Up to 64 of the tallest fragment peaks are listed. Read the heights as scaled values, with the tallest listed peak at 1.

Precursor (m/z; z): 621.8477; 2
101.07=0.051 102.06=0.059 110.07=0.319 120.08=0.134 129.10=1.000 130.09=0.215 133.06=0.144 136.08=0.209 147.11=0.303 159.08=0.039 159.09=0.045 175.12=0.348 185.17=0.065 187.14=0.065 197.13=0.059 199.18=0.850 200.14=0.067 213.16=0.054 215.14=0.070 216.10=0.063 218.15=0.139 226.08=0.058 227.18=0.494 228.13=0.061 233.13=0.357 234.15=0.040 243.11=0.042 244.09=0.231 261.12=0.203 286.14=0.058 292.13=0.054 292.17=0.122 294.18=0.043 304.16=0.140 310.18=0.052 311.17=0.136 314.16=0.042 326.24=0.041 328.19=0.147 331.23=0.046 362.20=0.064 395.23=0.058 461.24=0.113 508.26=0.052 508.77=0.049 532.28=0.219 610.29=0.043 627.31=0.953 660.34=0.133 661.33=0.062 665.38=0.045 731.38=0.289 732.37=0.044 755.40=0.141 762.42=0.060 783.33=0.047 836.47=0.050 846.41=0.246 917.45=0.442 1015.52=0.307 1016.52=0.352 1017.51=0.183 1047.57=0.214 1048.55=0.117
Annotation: Imm-Q = 101.07 | y1+ = 175.12 | a2+ = 199.18 | b2+ = 227.18 | int. VAD = 286.14 | b3+ = 326.24 | y5+ = 461.24 | y6+ = 532.28 | y7+ = 660.34 | y8+ = 731.38 | y9+ = 846.41 | y10+ = 917.45 | y11+ = 1016.52
Proposed sequence: ILVADAQASAAGR, fairly high
Chemical formula: C52H91N17O18
Theoretical neutral mass: 1241.6728 Da
Precursor error: +6.5 ppm
Backbone bonds with an ion: 8 of 12
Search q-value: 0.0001
Observed mass: 1241.681 Da
Order taken from the database: S9-G12

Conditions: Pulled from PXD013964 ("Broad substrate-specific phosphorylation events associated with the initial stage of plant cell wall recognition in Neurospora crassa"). Sample source (organism): Neurospora crassa. Conditions of this sample: strain: FGSC 2489; genotype: wild type; medium: Vogel's salts, pre-grown on 2% sucrose; treatment: D-xylose; dose: 2 mM; time: 2 minute. Proteins were digested with trypsin. Which instrument? Q Exactive.